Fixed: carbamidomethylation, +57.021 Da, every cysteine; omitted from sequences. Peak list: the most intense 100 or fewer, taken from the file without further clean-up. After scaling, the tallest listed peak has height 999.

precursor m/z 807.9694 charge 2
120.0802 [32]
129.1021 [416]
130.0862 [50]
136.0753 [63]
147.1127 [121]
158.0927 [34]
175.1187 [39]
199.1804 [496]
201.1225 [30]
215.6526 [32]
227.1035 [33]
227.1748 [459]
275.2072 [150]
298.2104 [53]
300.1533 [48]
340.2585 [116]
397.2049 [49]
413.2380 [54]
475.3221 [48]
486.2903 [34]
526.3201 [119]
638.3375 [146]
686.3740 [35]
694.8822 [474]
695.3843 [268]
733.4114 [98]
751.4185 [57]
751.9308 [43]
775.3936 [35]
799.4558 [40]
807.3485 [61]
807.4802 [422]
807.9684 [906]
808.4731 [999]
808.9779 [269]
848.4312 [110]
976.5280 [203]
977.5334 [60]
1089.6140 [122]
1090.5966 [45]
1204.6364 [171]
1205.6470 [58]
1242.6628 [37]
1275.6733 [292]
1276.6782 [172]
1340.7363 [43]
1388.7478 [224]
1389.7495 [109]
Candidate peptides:
#1 IIIADLKDEESLKK (0.99)
Molecular formula: C72H127N17O24
Theoretical neutral mass: 1613.9240 Da
Intensity explained: 88%
Bonds covered: 11 of 13
Neutral mass: 1613.924 Da
Residues whose order the peaks leave open: S11-L12
Peak labels:
808.4731: precursor²⁺ M+1
807.9684: precursor²⁺
199.1804: a2
694.8822: y12²⁺
227.1748: b2
129.1021: y1-H2O
1275.6733: y11
808.9779: precursor²⁺ M+2
695.3843: y12²⁺ M+1
1388.7478: y12
976.5280: y8
1276.6782: y11 M+1
1204.6364: y10
275.2072: y2
638.3375: y11²⁺
1089.6140: y9
147.1127: y1
526.3201: b5
340.2585: b3
848.4312: y7
1389.7495: y12 M+1
733.4114: y6
977.5334: y8 M+1
1205.6470: y10 M+1
751.4185: y13²⁺
413.2380: int(IIAD)
298.2104: int(IIA)
130.0862: y1-NH3
300.1533: int(IAD)
475.3221: y4
1340.7363: b12
799.4558: precursor-NH3²⁺
686.3740: y12-NH3²⁺
201.1225: int(SL)

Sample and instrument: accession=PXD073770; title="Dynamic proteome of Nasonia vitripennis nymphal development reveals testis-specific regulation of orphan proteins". The sample originates from Nasonia vitripennis. Protease: trypsin. The mass spectrometer used for acquisition was Q Exactive HF.